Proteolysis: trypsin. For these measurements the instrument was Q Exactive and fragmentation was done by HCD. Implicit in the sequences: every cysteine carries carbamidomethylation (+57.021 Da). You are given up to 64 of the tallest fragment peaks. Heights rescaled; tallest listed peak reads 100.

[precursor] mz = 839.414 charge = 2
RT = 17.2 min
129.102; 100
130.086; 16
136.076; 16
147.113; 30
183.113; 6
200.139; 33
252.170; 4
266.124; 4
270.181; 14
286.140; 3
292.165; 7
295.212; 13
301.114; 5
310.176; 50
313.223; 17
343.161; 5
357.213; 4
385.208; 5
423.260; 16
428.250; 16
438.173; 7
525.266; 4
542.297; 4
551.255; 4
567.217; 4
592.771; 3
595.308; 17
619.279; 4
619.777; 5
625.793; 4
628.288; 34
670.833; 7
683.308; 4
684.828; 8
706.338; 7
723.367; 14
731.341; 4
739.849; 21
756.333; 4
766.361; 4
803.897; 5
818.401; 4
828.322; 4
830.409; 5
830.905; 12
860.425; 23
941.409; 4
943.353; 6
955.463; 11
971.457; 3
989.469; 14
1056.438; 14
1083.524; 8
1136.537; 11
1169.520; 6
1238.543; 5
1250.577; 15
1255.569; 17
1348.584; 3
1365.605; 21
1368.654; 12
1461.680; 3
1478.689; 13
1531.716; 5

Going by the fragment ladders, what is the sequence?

Neutral mass 1676.813 Da (precursor m/z 839.414, 2+).

Take water plus a proton (19.018) as the start and read the y series from the C-terminus:
y1 147.113: +128.095 = K
y2 310.176: +163.063 = Y
y3 423.260: +113.084 = L/I
y5 595.308: +172.048 = a gap consistent with D + G
y6 723.367: +128.059 = Q
y7 860.425: +137.058 = H
y8 989.469: +129.044 = E
y9 1136.537: +147.068 = F
y10 1250.577: +114.040 = N
y11 1365.605: +115.028 = D
y12 1478.689: +113.084 = L/I
Intact peptide (MH+) less the final y ion: 199.13 = a gap consistent with A + K

b series from the N-terminal end, starting value H+ (1.007):
b2 200.139: +199.132 = a gap consistent with A + K
b3 313.223: +113.084 = L/I
b4 428.250: +115.027 = D
b5 542.297: +114.047 = N
b7 818.401: +276.104 = a gap consistent with E + F
b8 955.463: +137.062 = H
b9 1083.524: +128.061 = Q
b11 1255.569: +172.045 = a gap consistent with D + G
b12 1368.654: +113.085 = L/I
b13 1531.716: +163.062 = Y
End of the b ladder to MH+ - H2O: 128.09 = K

So far the sequence reads <199.132>LDNFEHQ<172.045>LYK, with masses in place of the unread parts. L stands for leucine or isoleucine, which have the same mass.

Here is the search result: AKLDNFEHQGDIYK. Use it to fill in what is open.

199.132 = AK (calculated 199.132)
172.045 = GD (calculated 172.048)
Whole peptide: calculated 1676.816 Da, measured 1676.813.

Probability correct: 0.99
Labelled peaks: 147.113 y1; 310.176 y2; 423.260 y3; 595.308 y5; 723.367 y6; 860.425 y7; 989.469 y8; 1136.537 y9; 1250.577 y10; 625.793 y10++; 1365.605 y11; 683.308 y11++; 1478.689 y12; 739.849 y12++; 803.897 y13++; 200.139 b2; 313.223 b3; 428.250 b4; 542.297 b5; 818.401 b7; 955.463 b8; 1083.524 b9; 1255.569 b11; 628.288 b11++; 1368.654 b12; 684.828 b12++; 1531.716 b13; 766.361 b13++; 129.102 y1-H2O; 130.086 y1-NH3; 292.165 y2-H2O; 706.338 y6-NH3; 971.457 y8-H2O; 1348.584 y11-NH3; 731.341 y12-NH3++; 183.113 b2-NH3; 295.212 b3-H2O; 525.266 b5-NH3; 1238.543 b11-NH3; 619.279 b11-H2O++; 619.777 b11-NH3++; 830.409 precursor-H2O++; 830.905 precursor-NH3++; 266.124 int. HQ; 286.140 int. GDI; 301.114 int. QGD; 343.161 int. LDN; 357.213 int. KLD; 438.173 int. HQGD; 136.076 imm(Y)